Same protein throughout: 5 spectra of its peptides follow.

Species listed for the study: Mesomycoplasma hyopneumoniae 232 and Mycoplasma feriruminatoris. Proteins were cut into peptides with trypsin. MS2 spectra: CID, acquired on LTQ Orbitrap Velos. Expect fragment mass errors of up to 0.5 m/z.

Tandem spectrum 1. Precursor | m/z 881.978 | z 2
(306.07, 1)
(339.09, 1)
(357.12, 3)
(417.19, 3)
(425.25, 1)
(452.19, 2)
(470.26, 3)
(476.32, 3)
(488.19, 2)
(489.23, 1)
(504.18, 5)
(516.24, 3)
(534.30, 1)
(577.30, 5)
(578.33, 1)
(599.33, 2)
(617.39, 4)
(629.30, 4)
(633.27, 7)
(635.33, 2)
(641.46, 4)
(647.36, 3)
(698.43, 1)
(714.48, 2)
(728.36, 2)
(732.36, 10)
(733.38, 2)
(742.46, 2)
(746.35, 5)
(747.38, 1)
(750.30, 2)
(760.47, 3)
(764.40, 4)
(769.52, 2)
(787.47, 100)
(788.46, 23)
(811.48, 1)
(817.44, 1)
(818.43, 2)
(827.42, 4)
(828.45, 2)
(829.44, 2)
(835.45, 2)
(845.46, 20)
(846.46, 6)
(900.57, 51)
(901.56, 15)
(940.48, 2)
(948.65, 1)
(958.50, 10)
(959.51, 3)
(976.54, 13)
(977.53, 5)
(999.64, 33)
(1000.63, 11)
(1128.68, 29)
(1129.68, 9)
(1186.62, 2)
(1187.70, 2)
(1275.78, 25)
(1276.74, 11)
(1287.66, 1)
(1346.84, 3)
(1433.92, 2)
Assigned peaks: 417.19 = b4+; 470.26 = b5-H2O+; 476.32 = y4+; 488.19 = b5+; 577.30 = y5+; 578.33 = y5+ isotope; 617.39 = b6-H2O+; 635.33 = b6+; 746.35 = b7-H2O+; 747.38 = b7-H2O+ isotope; 764.40 = b7+; 787.47 = y7+; 788.46 = y7+ isotope; 835.45 = a8+; 845.46 = b8-H2O+; 900.57 = y8+; 901.56 = y8+ isotope; 958.50 = b9-H2O+; 976.54 = b9+; 977.53 = b9+ isotope; 999.64 = y9+; 1000.63 = y9+ isotope; 1128.68 = y10+; 1129.68 = y10+ isotope; 1186.62 = b11+; 1187.70 = b11+ isotope; 1275.78 = y11+; 1276.74 = y11+ isotope; 1287.66 = b12+; 1433.92 = y13+
Peptide matches:
1) LSESAFEVIPITSELK, 99%

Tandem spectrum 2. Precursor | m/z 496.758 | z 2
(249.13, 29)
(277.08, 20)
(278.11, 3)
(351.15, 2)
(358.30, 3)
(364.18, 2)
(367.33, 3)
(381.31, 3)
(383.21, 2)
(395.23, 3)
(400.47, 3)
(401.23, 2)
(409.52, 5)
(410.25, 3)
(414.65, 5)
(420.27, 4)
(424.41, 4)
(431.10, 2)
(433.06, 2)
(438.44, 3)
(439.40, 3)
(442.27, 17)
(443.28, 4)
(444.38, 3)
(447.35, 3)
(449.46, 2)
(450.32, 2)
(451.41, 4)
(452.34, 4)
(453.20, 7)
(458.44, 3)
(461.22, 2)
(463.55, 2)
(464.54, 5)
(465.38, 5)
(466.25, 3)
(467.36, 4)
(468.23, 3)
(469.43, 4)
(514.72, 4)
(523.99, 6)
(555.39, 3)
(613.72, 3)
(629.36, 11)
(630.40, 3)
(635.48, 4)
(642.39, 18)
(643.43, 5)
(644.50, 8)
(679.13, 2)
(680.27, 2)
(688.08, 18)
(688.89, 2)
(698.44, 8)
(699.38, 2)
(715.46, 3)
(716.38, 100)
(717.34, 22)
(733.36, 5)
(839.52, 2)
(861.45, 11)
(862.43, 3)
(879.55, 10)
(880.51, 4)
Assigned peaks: 249.13 = a2+; 277.08 = b2+; 364.18 = b3+; 395.23 = y3+; 629.36 = y5+; 630.40 = y5+ isotope; 698.44 = y6-H2O+; 716.38 = y6+; 717.34 = y6+ isotope; 861.45 = y7-H2O+; 879.55 = y7+; 880.51 = y7+ isotope
Peptide matches:
1) IYSSFFTK, 98%

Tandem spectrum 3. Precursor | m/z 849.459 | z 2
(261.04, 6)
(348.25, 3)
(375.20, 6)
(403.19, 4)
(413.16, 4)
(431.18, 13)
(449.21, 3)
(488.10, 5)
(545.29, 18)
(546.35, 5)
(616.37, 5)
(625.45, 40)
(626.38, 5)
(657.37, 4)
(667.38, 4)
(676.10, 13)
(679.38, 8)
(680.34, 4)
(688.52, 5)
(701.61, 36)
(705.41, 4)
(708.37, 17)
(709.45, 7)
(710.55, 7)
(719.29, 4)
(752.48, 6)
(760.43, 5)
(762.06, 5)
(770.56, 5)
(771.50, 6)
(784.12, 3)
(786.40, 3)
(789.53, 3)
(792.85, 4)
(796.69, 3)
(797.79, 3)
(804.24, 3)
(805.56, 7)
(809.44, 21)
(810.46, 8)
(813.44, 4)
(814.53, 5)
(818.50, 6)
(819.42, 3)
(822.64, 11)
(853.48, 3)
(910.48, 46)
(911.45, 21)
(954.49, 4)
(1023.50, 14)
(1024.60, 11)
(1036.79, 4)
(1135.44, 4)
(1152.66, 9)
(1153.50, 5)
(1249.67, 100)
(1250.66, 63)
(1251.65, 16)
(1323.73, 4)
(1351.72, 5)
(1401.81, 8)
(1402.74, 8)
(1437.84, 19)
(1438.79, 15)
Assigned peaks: 261.04 = b2+; 348.25 = b3+; 375.20 = y3+; 431.18 = b4-H2O+; 449.21 = b4+; 545.29 = y5+; 625.45 = y11++; 657.37 = b6-H2O+; 676.10 = y12++; 708.37 = y6+; 709.45 = y6+ isotope; 760.43 = a7+; 792.85 = y14++; 809.44 = y7+; 810.46 = y7+ isotope; 910.48 = y8+; 911.45 = y8+ isotope; 1023.50 = y9+; 1024.60 = y9+ isotope; 1152.66 = y10+; 1249.67 = y11+; 1250.66 = y11+ isotope; 1323.73 = b12+; 1437.84 = y13+; 1438.79 = y13+ isotope
Peptide matches:
1) IFSTPEITTYGILSR, 99%

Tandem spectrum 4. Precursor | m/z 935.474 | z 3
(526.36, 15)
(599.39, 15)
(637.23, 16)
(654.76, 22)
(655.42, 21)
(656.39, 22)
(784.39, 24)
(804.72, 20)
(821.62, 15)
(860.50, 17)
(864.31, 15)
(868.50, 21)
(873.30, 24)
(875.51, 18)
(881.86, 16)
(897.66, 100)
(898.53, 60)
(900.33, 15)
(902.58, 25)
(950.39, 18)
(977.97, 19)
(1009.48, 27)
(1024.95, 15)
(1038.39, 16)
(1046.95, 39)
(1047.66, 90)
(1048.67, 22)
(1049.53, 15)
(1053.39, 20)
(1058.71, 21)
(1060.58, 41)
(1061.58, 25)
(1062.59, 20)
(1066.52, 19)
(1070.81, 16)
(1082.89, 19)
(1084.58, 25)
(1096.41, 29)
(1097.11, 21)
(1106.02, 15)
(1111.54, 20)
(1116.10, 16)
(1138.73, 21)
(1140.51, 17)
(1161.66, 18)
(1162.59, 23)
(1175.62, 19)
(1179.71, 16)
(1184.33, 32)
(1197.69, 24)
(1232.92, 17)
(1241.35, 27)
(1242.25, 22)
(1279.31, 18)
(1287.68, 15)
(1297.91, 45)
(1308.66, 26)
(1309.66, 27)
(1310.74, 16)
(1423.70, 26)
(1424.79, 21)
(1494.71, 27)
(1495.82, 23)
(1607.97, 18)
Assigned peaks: 526.36 = y4+ or b5+; 599.39 = b12++; 655.42 = y5+; 784.39 = y6+; 804.72 = y13++; 868.50 = b9+; 873.30 = b17++; 897.66 = y7+; 898.53 = y7+ isotope; 1046.95 = y18++; 1060.58 = y8+; 1061.58 = y8+ isotope; 1066.52 = b11-H2O+ or b20-H2O++; 1084.58 = b11+; 1140.51 = y20++ or b21++; 1161.66 = y9+; 1179.71 = b12-H2O+; 1197.69 = b12+; 1241.35 = y22++; 1297.91 = y23++; 1308.66 = y10+; 1309.66 = y10+ isotope; 1423.70 = y11+; 1424.79 = y11+ isotope; 1494.71 = y12+; 1495.82 = y12+ isotope
Peptide matches:
1) IPLDSSVGVDTIIADFTYLEENQHK, 99%

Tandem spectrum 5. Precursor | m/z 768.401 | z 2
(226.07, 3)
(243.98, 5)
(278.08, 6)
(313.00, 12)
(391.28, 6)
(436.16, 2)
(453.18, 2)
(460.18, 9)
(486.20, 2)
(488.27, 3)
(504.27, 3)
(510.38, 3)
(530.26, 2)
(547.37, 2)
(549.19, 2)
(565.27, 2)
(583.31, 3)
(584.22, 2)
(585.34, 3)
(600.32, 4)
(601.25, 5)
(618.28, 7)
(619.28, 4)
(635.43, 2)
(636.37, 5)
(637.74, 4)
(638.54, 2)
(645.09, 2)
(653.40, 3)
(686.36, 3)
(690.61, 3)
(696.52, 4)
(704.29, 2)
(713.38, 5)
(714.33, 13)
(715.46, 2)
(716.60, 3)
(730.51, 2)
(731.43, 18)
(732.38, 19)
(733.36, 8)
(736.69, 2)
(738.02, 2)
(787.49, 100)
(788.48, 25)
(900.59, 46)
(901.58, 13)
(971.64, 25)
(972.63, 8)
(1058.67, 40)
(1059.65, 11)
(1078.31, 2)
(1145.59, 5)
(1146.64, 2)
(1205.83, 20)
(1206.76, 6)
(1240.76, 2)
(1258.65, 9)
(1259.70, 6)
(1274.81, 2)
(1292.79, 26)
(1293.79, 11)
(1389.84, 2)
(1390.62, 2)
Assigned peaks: 226.07 = b2-H2O+; 278.08 = y2+; 391.28 = y3+; 460.18 = b4-H2O+; 504.27 = y4+; 547.37 = b5-H2O+; 565.27 = b5+; 618.28 = b6-H2O+; 636.37 = b6+; 731.43 = b7-H2O+; 732.38 = b7-NH3+; 733.36 = b7-NH3+ isotope; 787.49 = y6+; 788.48 = y6+ isotope; 900.59 = y7+; 901.58 = y7+ isotope; 971.64 = y8+; 972.63 = y8+ isotope; 1058.67 = y9+; 1059.65 = y9+ isotope; 1145.59 = b10+; 1146.64 = b10+ isotope; 1205.83 = y10+; 1206.76 = y10+ isotope; 1240.76 = b11-H2O+; 1258.65 = b11+; 1259.70 = b11+ isotope; 1274.81 = y11-H2O+; 1292.79 = y11+; 1293.79 = y11+ isotope; 1389.84 = b12+
Peptide matches:
1) NESFSALPWLIMK, 99%

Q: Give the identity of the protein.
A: Thioredoxin domain-containing protein (mhp009, Q602E1, Mesomycoplasma hyopneumoniae).

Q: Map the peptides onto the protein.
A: IPLDSSVGVDTIIADFTYLEENQHK (37-61), NESFSALPWLIMK (72-84), IYSSFFTK (90-97), LSESAFEVIPITSELK (109-124), IFSTPEITTYGILSR (483-497).

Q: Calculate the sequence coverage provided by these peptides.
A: A total of 77 of 673 residues (11%).